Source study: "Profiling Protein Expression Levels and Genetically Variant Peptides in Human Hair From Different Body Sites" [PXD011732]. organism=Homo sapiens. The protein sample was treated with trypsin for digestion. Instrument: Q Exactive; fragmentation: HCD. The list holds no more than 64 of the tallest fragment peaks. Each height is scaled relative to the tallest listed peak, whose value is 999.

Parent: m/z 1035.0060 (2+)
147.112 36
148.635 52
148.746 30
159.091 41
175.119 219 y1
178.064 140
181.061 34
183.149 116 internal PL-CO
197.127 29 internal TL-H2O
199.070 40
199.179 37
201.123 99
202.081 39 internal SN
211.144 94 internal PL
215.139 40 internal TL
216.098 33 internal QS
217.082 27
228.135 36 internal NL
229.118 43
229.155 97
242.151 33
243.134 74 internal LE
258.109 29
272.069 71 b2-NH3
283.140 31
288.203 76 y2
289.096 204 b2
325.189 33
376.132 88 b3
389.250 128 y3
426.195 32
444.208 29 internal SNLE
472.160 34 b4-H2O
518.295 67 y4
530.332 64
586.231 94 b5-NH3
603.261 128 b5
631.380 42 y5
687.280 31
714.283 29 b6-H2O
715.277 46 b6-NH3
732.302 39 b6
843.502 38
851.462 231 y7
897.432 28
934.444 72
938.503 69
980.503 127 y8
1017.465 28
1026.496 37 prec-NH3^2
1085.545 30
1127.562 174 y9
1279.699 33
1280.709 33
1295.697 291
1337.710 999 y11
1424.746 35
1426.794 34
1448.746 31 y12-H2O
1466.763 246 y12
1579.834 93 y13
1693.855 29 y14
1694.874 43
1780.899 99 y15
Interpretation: C(cam)QSNLEPLFEGYIETLR
Conf.: 0.99
Modifications: carbamidomethylation on C1 | Molecular formula: C91H141N23O30S | Monoisotopic mass: 2067.9935 Da | Bond coverage: 13 of 16